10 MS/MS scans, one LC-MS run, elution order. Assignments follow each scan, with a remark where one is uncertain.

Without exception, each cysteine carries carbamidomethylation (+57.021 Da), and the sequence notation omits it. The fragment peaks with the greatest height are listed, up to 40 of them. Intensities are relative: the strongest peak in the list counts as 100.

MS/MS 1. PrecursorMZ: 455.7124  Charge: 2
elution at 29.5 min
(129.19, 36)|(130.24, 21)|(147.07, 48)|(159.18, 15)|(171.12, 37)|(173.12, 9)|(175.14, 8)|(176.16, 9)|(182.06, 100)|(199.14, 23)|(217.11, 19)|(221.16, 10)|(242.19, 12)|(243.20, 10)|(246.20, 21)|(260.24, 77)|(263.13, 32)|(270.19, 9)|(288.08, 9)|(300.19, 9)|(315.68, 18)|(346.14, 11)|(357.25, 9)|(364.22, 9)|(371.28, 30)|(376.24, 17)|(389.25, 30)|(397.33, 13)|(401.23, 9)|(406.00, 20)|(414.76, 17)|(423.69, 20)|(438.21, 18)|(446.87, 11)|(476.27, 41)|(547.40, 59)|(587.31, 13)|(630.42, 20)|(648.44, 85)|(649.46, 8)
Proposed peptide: DM[Oxidation]TASELK 0.99
Fragment ions: y(1) at 147.07, y(2) at 260.24, y(3) at 389.25, y(4) at 476.27, y(5) at 547.40, y(6) at 648.44, b(2) at 263.13, b(3) at 364.22, y(1)-H2O at 129.19, y(2)-H2O at 242.19, y(3)-H2O at 371.28, y(6)-H2O at 630.42, b(3)-H2O at 346.14, precursor-H2O 2+ at 446.87, y(6) isotope at 649.46

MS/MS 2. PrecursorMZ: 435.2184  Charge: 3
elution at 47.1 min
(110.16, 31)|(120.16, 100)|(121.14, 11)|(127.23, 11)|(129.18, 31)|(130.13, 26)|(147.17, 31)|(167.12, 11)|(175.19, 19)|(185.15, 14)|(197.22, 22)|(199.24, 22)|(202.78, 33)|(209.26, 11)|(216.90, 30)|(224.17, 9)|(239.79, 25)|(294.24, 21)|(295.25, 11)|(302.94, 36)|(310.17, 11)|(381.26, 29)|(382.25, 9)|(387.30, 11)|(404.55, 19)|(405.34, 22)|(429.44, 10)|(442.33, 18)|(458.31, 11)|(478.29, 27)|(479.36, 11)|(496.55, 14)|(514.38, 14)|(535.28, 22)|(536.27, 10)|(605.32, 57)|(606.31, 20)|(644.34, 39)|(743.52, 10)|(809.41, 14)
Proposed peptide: QLAHGDFGPSFK 0.99
Fragment ions: y(1) at 147.17, y(2) at 294.24, y(3) at 381.26, y(4) at 478.29, y(4) 2+ at 239.79, y(5) at 535.28, y(9) 2+ at 496.55, y(1)-H2O at 129.18, b(2)-H2O at 224.17, b(6)-H2O 2+ at 302.94, b(8)-NH3 at 809.41, precursor-H2O 3+ at 429.44, imm H at 110.16, imm F at 120.16, y(3) isotope at 382.25, y(5) isotope at 536.27

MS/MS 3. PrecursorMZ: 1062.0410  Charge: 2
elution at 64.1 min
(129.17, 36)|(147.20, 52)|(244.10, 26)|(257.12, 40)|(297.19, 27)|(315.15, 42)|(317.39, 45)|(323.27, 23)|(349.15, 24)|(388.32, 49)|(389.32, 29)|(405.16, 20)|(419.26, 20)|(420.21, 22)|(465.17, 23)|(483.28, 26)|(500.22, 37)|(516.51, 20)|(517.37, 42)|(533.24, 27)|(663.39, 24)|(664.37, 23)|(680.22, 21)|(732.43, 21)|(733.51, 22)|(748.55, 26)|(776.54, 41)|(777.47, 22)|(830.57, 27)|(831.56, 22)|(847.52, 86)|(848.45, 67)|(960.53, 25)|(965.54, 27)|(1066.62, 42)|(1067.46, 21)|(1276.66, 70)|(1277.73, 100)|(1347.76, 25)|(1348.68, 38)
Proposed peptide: DKAGQYLAPITGNNYEAGLK 0.99
Fragment ions: y(1) at 147.20, y(3) at 317.39, y(4) at 388.32, y(5) at 517.37, y(9) at 965.54, y(10) at 1066.62, y(12) at 1276.66, y(13) at 1347.76, b(2) at 244.10, b(3) at 315.15, b(5) at 500.22, b(6) at 663.39, b(7) at 776.54, b(8) at 847.52, y(1)-H2O at 129.17, b(3)-H2O at 297.19, b(5)-NH3 at 483.28, b(8)-NH3 at 830.57, a(7) at 748.55, y(10) isotope at 1067.46

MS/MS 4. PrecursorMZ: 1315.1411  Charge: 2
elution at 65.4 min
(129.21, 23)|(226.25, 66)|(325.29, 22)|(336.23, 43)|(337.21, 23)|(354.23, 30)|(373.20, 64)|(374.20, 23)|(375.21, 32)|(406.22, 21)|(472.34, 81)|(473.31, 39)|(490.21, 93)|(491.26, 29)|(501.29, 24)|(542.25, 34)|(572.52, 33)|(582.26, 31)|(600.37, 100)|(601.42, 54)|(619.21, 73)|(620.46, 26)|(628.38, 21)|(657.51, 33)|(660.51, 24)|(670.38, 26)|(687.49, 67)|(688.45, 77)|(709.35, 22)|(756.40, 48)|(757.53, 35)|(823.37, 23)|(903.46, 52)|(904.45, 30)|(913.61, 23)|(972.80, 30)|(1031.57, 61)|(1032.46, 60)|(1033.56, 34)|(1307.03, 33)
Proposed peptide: KPQFVSPGQMGNIVDKFHEGGNDK 0.90
Fragment ions: y(5) at 490.21, y(6) at 619.21, y(7) at 756.40, y(8) at 903.46, y(9) at 1031.57, b(2) at 226.25, b(3) at 354.23, b(4) at 501.29, b(5) at 600.37, b(6) at 687.49, y(1)-H2O at 129.21, b(3)-H2O at 336.23, b(6)-NH3 at 670.38, b(8)-H2O at 823.37, precursor-NH3 2+ at 1307.03, y(5) isotope at 491.26, y(8) isotope at 904.45

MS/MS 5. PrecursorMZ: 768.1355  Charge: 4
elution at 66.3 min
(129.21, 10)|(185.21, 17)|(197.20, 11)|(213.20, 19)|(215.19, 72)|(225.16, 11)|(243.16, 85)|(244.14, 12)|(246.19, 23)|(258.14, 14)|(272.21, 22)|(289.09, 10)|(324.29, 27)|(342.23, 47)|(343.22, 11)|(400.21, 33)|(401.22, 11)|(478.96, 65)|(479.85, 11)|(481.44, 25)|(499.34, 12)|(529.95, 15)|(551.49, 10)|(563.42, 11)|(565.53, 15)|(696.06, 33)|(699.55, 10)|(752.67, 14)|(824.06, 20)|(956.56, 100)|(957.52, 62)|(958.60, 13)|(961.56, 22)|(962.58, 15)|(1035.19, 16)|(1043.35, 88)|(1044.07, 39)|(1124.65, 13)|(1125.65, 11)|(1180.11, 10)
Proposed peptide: EIVLEQCLPDQLQHQNPAPCAEVKPR 0.90
Fragment ions: y(2) at 272.21, y(3) at 400.21, y(4) at 499.34, y(6) at 699.55, y(8) at 956.56, y(8) 2+ at 478.96, y(10) at 1124.65, y(13) 2+ at 752.67, y(18) 2+ at 1043.35, y(18) 3+ at 696.06, b(2) at 243.16, b(3) at 342.23, y(4)-H2O at 481.44, b(2)-H2O at 225.16, b(3)-H2O at 324.29, a(2) at 215.19, y(3) isotope at 401.22, y(8) isotope at 957.52, y(10) isotope at 1125.65

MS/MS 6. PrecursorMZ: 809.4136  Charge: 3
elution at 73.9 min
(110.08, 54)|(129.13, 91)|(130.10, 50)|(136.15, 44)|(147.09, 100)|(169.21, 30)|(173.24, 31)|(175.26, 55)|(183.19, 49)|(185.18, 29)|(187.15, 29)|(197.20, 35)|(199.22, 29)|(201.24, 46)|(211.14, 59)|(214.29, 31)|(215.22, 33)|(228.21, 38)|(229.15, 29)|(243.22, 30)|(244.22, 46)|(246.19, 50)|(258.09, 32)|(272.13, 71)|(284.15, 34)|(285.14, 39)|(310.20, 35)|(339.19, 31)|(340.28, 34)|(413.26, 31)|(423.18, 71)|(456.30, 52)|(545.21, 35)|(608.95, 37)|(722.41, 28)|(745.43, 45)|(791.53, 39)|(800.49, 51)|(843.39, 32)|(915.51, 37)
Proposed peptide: VWHMLQGDQDLREQYAPLVK 0.90
Fragment ions: y(1) at 147.09, y(2) at 246.19, y(4) at 456.30, y(10) 2+ at 608.95, b(3) at 423.18, y(1)-H2O at 129.13, y(2)-H2O at 228.21, y(7)-H2O at 800.49, a(2) at 258.09, imm H at 110.08, imm Y at 136.15

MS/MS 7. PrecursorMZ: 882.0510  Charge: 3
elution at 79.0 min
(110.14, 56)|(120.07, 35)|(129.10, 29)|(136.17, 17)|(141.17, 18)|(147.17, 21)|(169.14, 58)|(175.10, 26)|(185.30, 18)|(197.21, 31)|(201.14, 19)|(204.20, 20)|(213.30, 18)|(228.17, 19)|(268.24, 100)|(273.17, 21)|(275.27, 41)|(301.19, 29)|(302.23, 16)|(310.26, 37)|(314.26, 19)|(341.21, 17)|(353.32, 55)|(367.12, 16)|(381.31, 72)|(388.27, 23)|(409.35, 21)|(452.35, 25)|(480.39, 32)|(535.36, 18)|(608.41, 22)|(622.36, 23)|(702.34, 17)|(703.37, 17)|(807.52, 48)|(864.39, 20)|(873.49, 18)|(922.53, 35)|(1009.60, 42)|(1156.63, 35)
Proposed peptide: GADM[Oxidation]GASFGAGASATLFGSSGSGNFM[Oxidation]TR 0.60
Fragment ions: y(1) at 175.10, b(2) at 129.10, b(12) at 1009.60, y(18)-H2O 2+ at 873.49, imm F at 120.07

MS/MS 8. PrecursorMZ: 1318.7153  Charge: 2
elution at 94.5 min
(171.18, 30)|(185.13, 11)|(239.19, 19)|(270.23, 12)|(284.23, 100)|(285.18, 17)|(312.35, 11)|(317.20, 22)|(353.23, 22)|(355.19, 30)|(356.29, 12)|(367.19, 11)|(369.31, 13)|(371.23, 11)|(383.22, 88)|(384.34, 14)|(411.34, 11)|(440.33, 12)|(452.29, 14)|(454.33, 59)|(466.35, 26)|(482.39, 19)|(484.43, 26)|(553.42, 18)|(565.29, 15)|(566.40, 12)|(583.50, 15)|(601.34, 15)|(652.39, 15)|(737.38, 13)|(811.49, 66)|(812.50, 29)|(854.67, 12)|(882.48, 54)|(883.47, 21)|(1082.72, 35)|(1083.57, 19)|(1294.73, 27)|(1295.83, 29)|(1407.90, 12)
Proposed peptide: VALVVTSTTGQGDLPDSIAPLFHGIK 0.99
Fragment ions: y(3) at 317.20, y(4) at 454.33, y(5) at 601.34, y(7) at 811.49, y(8) at 882.48, y(10) at 1082.72, y(12) at 1294.73, y(13) at 1407.90, b(2) at 171.18, b(3) at 284.23, b(4) at 383.22, b(5) at 482.39, b(6) at 583.50, b(6)-H2O at 565.29, b(7)-H2O at 652.39, y(16) 2+ or b(9)-H2O at 854.67, b(4) isotope at 384.34, y(7) isotope at 812.50, y(8) isotope at 883.47, y(10) isotope at 1083.57

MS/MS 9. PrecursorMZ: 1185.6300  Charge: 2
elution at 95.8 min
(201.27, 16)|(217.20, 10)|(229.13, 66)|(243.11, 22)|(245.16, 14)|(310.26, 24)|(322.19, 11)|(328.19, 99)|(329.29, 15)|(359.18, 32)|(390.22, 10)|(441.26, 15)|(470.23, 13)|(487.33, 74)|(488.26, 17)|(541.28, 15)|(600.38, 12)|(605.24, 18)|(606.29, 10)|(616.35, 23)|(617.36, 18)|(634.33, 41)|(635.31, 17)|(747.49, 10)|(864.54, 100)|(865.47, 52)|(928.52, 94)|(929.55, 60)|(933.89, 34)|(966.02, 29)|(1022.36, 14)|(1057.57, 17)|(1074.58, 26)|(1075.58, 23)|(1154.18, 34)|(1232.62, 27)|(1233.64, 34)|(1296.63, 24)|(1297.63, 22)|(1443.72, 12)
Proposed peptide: EVVLPFNKFPGVDPLLGPEM[Oxidation]R 0.90
Fragment ions: y(2) at 322.19, y(5) at 605.24, y(8) at 928.52, y(11) 2+ at 600.38, y(12) at 1296.63, y(13) at 1443.72, y(18) 2+ at 1022.36, b(2) at 229.13, b(3) at 328.19, b(4) at 441.26, b(9) at 1074.58, b(3)-H2O at 310.26, b(9)-NH3 at 1057.57, y(8) isotope at 929.55, y(12) isotope at 1297.63

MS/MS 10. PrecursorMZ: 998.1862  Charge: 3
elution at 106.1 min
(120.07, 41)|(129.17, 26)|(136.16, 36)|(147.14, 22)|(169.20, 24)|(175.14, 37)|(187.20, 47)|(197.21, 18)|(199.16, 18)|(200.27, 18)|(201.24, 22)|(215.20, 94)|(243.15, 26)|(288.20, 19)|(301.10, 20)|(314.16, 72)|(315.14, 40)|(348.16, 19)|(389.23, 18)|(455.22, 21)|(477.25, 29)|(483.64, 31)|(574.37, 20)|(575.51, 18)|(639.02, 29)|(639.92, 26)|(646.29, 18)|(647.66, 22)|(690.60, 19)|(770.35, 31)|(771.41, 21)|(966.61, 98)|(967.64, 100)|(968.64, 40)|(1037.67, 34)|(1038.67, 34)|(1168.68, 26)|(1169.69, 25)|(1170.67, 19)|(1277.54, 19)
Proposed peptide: TLVYPANM[Oxidation]TDSSTQLSVMAPVGAALLGLR 0.80; else TLVYPANMTDSSTQLSVM[Oxidation]APVGAALLGLR 0.10
Too few site-determining ions to place the modification firmly.
Fragment ions, taking the likeliest candidate: y(1) at 175.14, y(2) at 288.20, y(8) at 770.35, y(10) at 966.61, y(11) at 1037.67, y(12) at 1168.68, b(2) at 215.20, b(3) at 314.16, b(4) at 477.25, b(5) at 574.37, b(2)-H2O at 197.21, a(2) at 187.20, imm Y at 136.16

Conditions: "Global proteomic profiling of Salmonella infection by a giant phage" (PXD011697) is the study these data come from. Experimental condition: organism: Salmonella enterica serovar Typhimurium; material: cells; medium: M9CA medium with glucose. Digestion was done with trypsin. Acquisition was done on Orbitrap Fusion Lumos. Low-resolution MS/MS; allow 0.5 m/z on fragment masses.